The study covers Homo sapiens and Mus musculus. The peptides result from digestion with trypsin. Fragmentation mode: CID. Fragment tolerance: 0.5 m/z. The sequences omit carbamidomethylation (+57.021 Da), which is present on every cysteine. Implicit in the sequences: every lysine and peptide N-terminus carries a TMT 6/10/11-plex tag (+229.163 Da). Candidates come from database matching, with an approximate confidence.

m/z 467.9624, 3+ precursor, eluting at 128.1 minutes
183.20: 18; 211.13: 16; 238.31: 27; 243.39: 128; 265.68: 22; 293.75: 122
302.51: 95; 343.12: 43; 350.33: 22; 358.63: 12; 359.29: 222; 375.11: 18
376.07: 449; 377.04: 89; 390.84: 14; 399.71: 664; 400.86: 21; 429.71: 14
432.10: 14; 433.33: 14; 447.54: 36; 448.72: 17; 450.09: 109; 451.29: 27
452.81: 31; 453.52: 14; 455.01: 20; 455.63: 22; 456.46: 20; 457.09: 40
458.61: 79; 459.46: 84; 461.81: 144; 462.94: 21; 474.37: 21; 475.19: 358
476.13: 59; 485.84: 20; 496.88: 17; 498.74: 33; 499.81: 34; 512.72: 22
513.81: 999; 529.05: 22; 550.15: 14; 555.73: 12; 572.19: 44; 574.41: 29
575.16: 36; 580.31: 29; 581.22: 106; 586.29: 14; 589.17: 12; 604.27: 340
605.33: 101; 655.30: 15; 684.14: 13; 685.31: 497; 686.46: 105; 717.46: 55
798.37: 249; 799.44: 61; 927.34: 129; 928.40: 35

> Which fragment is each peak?
y1 +K 376.07
y2 +V 475.19
y3 +E 604.27
y3²⁺ 302.51
y4 +I 717.46
y4²⁺ 359.29
b2 +IN 457.09
b3 +D 572.19
b4 +I 685.31
b5 +I 798.37
b5²⁺ 399.71
b6 +E 927.34
b7²⁺ +V 513.81
prec-H2O³⁺ 461.81
y1+i 377.04
y2+i 476.13
y3+i 605.33
b4+i 686.46
b5+i 799.44

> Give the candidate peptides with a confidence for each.
INDIIEVK
P(correct): 99%

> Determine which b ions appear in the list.
b2, b3, b4, b5, b6 and b7.

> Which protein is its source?
Unconventional myosin-Id (MYO1D, O94832, Homo sapiens), residues 359 to 366 (not unique: other genes encoding it, 1).